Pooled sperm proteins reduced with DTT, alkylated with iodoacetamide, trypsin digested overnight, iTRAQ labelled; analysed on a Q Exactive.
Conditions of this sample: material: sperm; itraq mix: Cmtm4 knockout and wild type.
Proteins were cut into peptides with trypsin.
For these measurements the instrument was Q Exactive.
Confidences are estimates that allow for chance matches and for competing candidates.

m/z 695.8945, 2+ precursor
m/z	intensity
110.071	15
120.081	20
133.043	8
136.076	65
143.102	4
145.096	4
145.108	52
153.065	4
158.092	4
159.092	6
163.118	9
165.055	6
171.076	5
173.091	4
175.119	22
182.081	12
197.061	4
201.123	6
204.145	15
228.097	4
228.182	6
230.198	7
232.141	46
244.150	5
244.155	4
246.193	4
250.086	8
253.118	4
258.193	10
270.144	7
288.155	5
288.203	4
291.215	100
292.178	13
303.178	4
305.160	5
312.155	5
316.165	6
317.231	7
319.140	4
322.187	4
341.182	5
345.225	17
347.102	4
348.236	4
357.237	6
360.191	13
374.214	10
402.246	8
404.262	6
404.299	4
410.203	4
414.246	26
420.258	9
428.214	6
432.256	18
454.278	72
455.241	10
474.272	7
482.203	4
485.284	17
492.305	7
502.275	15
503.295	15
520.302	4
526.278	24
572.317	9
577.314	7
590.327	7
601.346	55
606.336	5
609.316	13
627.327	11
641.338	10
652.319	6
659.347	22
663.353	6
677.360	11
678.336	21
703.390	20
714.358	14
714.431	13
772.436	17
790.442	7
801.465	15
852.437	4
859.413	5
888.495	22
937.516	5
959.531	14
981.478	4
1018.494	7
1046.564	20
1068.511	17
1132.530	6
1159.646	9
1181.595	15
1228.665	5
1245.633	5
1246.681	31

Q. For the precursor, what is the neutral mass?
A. Subtract 1.00728 from the m/z and multiply the result by 2: 1389.774 Da.

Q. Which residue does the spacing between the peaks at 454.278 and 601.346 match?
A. Observed difference: 147.068. Matching residue: phenylalanine (F). Residue mass: 147.068.

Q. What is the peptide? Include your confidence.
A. {"[+144.1021]-SLSASSLFYK[+144.1021]": "99%"}

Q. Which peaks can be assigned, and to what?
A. 120.081 -> F immonium, 136.076 -> Y immonium, 145.108 -> tag ion, 201.123 -> LS internal, 204.145 -> a1, 232.141 -> b1, 270.144 -> SSL-H2O internal, 288.155 -> SSL internal, 291.215 -> y1, 317.231 -> a2, 345.225 -> b2, 404.262 -> a3, 414.246 -> b3-H2O, 432.256 -> b3, 454.278 -> y2, 485.284 -> b4-H2O, 503.295 -> b4, 572.317 -> b5-H2O, 590.327 -> b5, 601.346 -> y3, 659.347 -> b6-H2O, 677.360 -> b6, 714.431 -> y4, 772.436 -> b7-H2O, 790.442 -> b7, 801.465 -> y5, 888.495 -> y6, 937.516 -> b8, 959.531 -> y7, 1046.564 -> y8, 1159.646 -> y9